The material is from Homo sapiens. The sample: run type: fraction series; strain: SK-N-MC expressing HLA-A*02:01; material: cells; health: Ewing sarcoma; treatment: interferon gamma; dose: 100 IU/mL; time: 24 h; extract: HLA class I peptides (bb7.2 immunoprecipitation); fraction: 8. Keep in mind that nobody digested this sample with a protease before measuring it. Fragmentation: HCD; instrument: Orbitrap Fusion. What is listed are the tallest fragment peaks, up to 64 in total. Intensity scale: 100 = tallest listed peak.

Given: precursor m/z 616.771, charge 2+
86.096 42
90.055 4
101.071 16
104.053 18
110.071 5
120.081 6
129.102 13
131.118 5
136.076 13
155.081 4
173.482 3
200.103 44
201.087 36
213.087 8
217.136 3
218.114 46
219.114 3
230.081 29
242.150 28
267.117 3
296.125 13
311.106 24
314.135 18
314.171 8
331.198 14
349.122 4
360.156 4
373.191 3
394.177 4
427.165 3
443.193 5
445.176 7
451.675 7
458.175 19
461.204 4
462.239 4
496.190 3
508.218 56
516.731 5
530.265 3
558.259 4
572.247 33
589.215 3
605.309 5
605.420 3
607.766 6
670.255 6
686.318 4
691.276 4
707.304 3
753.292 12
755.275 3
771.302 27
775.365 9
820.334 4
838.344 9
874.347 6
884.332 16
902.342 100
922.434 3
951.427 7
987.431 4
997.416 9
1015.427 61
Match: YM(ox)FPDTMLQA - 0.99
Theoretical neutral mass: 1231.5253 Da; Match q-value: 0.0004; Protein match: Spartin (SPART, Q8N0X7)
Annotated peaks:
902.342	b7
1015.427	b8
218.114	y2
200.103	y2-H2O
86.096	immonium L/I
201.087	y2-NH3
242.150	internal LQ
771.302	b6
311.106	b2
458.175	b3
314.135	internal PDT
104.053	immonium M
884.332	b7-H2O
101.071	immonium Q
331.198	y3
296.125	internal PDT-H2O
136.076	immonium Y
753.292	b6-H2O
997.416	b8-H2O
775.365	y7
838.344	b7-CH4SO
213.087	internal PD
314.171	y3-NH3
445.176	internal PDTM
951.427	b8-CH4SO
670.255	b5
607.766	precursor-H2O++
120.081	immonium F
874.347	a7
686.318	internal PDTMLQ
360.156	internal FPD
90.055	y1
462.239	y4
987.431	a8
558.259	internal PDTML
461.204	internal FPDT
394.177	b3-CH4SO
922.434	y8
373.191	internal MLQ
707.304	b6-CH4SO